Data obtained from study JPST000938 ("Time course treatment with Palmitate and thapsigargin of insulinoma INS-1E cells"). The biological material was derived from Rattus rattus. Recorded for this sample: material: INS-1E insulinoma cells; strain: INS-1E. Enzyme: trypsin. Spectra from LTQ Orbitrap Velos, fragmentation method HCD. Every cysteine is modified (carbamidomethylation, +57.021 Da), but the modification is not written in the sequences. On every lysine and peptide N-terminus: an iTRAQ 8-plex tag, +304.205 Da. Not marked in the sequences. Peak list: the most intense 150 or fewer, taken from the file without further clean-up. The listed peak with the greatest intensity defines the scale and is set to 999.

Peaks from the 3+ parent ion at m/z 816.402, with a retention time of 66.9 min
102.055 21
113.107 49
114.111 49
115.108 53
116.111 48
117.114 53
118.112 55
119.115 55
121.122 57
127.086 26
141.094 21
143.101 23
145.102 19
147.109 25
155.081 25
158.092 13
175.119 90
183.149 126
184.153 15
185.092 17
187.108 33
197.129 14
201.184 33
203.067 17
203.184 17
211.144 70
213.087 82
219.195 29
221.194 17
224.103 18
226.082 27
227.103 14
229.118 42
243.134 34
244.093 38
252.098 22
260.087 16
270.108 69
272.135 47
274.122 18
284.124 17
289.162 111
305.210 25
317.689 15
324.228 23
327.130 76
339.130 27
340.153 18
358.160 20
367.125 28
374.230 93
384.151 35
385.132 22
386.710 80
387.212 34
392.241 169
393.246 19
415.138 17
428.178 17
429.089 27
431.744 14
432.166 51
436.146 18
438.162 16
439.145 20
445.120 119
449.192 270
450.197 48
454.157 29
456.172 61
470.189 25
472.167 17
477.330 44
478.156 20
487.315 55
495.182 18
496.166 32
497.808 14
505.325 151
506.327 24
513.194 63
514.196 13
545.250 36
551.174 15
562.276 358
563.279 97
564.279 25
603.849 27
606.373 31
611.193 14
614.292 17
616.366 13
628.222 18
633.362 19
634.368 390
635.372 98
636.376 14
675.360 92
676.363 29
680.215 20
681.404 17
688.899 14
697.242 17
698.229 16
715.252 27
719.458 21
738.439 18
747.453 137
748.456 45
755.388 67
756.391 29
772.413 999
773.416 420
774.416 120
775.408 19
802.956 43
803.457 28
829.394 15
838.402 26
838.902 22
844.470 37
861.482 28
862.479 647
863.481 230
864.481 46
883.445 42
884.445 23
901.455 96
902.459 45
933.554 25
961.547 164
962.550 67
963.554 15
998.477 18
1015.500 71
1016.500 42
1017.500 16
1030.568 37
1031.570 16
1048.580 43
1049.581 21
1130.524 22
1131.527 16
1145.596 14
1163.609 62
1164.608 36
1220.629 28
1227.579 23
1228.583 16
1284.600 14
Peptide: SIELDVSDGPDNEPILCNR - 0.99
Chemical formula: C95[13C]7H167N28[15N]O38S; Matched intensity: 86%; Backbone bonds with an ion: 18 of 18; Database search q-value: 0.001; Measured neutral mass: 2446.184 Da; Residues the ladder does not order: none
Peak annotations: 102.055 [imm. E] | 113.107 [tag reporter] | 114.111 [tag reporter] | 115.108 [tag reporter] | 116.111 [tag reporter] | 117.114 [tag reporter] | 118.112 [tag reporter] | 119.115 [tag reporter] | 121.122 [tag reporter] | 127.086 [internal GP-CO] | 155.081 [internal GP] | 158.092 [y1-NH3] | 175.119 [y1] | 183.149 [internal PI-CO] | 184.153 [internal PI-CO isotope] | 185.092 [internal PD-CO] | 187.108 [internal VS] | 203.067 [internal SD] | 211.144 [internal PI] | 213.087 [internal PD] | 226.082 [internal NE-H2O] | 227.103 [internal EP] | 229.118 [internal LD] | 243.134 [internal IE] | 244.093 [internal NE] | 260.087 [internal SDG] | 270.108 [internal DGP] | 272.135 [y2-NH3] | 274.122 [internal LC] | 289.162 [y2] | 305.210 [tag ion] | 324.228 [internal PIL] | 327.130 [internal PDN] | 340.153 [internal ELD-H2O] | 358.160 [internal ELD] | 384.151 [internal GPDN] | 385.132 [internal DGPD] | 386.710 [y6(2+)] | 387.212 [y6(2+) isotope] | 392.241 [b1] | 393.246 [b1 isotope] | 432.166 [y3-NH3] | 449.192 [y3] | 450.197 [y3 isotope] | 456.172 [internal PDNE] | 477.330 [a2] | 487.315 [b2-H2O] | 505.325 [b2] | 506.327 [b2 isotope] | 545.250 [y4-NH3] | 562.276 [y4] | 563.279 [y4 isotope] | 564.279 [y4 2nd isotope] | 606.373 [a3] | 614.292 [y10(2+)] | 616.366 [b3-H2O] | 634.368 [b3] | 635.372 [b3 isotope] | 636.376 [b3 2nd isotope] | 675.360 [y5] | 676.363 [y5 isotope] | 719.458 [a4] | 747.453 [b4] | 748.456 [b4 isotope] | 755.388 [y6-NH3] | 756.391 [y6-NH3 isotope] | 772.413 [y6] | 773.416 [y6 isotope] | 774.416 [y6 2nd isotope] | 775.408 [y6 3rd isotope] | 844.470 [b5-H2O] | 862.479 [b5] | 863.481 [b5 isotope] | 864.481 [b5 2nd isotope] | 883.445 [y7-H2O] | 884.445 [y7-H2O isotope] | 901.455 [y7] | 902.459 [y7 isotope] | 933.554 [a6] | 961.547 [b6] | 962.550 [b6 isotope] | 963.554 [b6 2nd isotope] | 998.477 [y8-NH3] | 1015.500 [y8] | 1016.500 [y8 isotope] | 1017.500 [y8 2nd isotope] | 1030.568 [b7-H2O] | 1031.570 [b7-H2O isotope] | 1048.580 [b7] | 1049.581 [b7 isotope] | 1130.524 [y9] | 1131.527 [y9 isotope] | 1145.596 [b8-H2O] | 1163.609 [b8] | 1164.608 [b8 isotope] | 1220.629 [b9] | 1227.579 [y10] | 1228.583 [y10 isotope] | 1284.600 [y11]